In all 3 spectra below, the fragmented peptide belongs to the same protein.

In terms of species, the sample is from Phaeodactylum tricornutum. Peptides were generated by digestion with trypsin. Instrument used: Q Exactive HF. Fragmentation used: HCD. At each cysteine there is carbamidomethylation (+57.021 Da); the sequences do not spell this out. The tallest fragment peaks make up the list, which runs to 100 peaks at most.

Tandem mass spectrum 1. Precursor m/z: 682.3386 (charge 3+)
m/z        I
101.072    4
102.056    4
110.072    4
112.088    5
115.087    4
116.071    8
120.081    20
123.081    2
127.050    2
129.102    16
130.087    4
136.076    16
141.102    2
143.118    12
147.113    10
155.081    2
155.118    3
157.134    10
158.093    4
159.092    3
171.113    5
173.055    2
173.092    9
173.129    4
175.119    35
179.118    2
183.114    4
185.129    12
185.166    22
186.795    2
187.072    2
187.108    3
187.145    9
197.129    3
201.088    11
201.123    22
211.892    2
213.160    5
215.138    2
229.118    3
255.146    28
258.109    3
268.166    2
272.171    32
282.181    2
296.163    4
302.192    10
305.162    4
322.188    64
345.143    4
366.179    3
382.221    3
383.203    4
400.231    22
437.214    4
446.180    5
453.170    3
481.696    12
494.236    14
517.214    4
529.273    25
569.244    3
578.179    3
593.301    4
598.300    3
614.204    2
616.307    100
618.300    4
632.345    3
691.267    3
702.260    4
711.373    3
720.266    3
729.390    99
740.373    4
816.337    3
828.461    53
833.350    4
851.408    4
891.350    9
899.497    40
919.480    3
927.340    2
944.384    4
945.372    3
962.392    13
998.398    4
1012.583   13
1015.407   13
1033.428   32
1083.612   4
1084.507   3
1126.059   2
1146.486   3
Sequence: EALGSM[Oxidation]GNDAALAVLSEQPR - 99%
Ion assignments:
y1+	175.119
y2+	272.171
y3+	400.231
y4+	529.273
y5+	616.307
y6+	729.390
y7+	828.461
y8+	899.497
y9+	1012.583
y10+	1083.612
b2+	201.088
b9+	891.350
b10+	962.392
b11+	1033.428
y1-NH3+	158.093
y2-NH3+	255.146
y3-H2O+	382.221
y3-NH3+	383.203
y5-H2O+	598.300
y6-H2O+	711.373
b3-H2O+	296.163
b10-H2O+	944.384
b10-NH3+	945.372
b11-H2O+	1015.407
a1+	102.056
a2+	173.092
internal LG-CO	143.118
internal AL-CO	157.134
internal LG	171.113
internal LS-CO	173.129
internal LS-H2O	183.114
internal AL	185.129
internal VL-CO	185.166
internal DA	187.072
internal LS	201.123
internal VL	213.160
internal EQ	258.109
internal SEQ	345.143
imm(Q)	101.072
imm(R-NH3)	112.088

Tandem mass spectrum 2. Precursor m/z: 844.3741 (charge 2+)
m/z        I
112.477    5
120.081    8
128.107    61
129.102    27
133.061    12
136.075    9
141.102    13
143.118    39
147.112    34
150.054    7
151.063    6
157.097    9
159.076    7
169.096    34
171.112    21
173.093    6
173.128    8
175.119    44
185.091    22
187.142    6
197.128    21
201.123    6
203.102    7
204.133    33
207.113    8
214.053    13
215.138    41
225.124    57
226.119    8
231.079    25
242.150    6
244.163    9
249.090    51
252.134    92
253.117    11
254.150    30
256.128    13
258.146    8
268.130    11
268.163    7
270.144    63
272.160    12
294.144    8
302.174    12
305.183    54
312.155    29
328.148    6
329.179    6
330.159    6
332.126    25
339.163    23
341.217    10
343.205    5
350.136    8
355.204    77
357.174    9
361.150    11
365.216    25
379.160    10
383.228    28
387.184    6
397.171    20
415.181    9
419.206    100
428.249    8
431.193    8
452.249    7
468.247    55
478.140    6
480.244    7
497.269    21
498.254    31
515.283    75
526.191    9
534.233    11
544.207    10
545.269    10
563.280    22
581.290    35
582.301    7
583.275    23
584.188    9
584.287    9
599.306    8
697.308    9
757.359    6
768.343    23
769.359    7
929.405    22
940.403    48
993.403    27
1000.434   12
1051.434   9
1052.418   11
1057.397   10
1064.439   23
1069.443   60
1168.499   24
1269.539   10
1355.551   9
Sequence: GITM[Oxidation]TVEGDANDYTGK - 99%
Ion assignments:
y1+	147.112
y2+	204.133
y3+	305.183
y4+	468.247
y5+	583.275
y6+	697.308
y7+	768.343
y9+	940.403
y10+	1069.443
y11+	1168.499
y12+	1269.539
b2+	171.112
b3+	272.160
y1-H2O+	129.102
y10-H2O+	1051.434
y10-NH3+	1052.418
b3-H2O+	254.150
a2+	143.118
a3+	244.163
internal TM[Oxidation]T-H2O	332.126
internal TM[Oxidation]T	350.136
internal TVEG	387.184
imm(Y)	136.075

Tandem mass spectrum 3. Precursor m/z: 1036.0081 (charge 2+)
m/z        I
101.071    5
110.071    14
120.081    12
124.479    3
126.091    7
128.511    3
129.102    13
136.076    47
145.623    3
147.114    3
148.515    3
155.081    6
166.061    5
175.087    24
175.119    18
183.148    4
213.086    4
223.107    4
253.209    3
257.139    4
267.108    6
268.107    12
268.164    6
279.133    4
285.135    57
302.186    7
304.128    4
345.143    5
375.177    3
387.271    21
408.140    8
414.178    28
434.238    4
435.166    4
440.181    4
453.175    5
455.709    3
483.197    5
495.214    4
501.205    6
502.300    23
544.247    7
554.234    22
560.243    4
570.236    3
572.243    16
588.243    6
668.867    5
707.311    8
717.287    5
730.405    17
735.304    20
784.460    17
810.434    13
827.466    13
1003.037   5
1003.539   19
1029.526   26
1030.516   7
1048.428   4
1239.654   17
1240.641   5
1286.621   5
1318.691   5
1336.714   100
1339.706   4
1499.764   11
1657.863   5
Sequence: FHESAYPPIPSDLDDLVR - 99%
Ion assignments:
y1+	175.119
y3+	387.271
y4+	502.300
y6+	730.405
y9+	1029.526
y11+	1239.654
y12+	1336.714
y12++	668.867
y13+	1499.764
y15+	1657.863
b2+	285.135
b3+	414.178
b4+	501.205
b5+	572.243
b6+	735.304
y12-H2O+	1318.691
b4-H2O+	483.197
b5-H2O+	554.234
b6-H2O+	717.287
a2+	257.139
a5+	544.247
a6+	707.311
internal HE	267.108
imm(H)	110.071
imm(F)	120.081
imm(Y)	136.076

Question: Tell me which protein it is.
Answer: glutamate synthase (ferredoxin) (GltX, B7GAZ5).